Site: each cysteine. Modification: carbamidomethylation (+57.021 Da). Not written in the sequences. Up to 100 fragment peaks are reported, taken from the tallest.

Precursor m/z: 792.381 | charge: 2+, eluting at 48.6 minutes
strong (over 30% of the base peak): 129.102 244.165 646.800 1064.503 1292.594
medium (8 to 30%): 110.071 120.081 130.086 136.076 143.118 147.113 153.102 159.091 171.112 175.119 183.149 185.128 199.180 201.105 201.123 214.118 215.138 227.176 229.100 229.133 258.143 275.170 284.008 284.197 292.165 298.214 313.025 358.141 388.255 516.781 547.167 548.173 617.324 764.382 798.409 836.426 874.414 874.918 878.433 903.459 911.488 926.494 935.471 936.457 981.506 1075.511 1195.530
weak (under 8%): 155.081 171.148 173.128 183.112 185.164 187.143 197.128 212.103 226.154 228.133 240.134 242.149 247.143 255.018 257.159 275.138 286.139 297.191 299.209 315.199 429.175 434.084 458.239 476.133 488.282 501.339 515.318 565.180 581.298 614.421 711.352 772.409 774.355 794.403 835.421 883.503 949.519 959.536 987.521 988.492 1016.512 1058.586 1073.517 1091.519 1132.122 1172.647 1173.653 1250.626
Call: YKPMEGNFEEIAR, probability 0.99
Calculated monoisotopic mass: 1582.7450 Da
Bonds covered: 8 of 12
Protein: DNA damage-binding protein 1 (DDB1, Q16531)
Residues: 935-947
Taxon: Homo sapiens
Measured neutral mass: 1582.747 Da
Residues the ladder does not order: Y1-K2, E5-G6, E10-A12
Ions assigned:
- 175.119: y1 +R
- 488.282: y4 +EIA
- 617.324: y5 +E
- 764.382: y6 +F
- 878.433: y7 +N
- 1064.503: y9 +EG
- 1195.530: y10 +M
- 1292.594: y11 +P
- 646.800: y11++
- 292.165: b2 +YK
- 229.133: y2-NH3
- 275.138: b2-NH3
- 358.141: internal PME
- 120.081: immonium F
- 136.076: immonium Y

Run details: Sample origin: Homo sapiens. The technique used to fragment the peptides was HCD.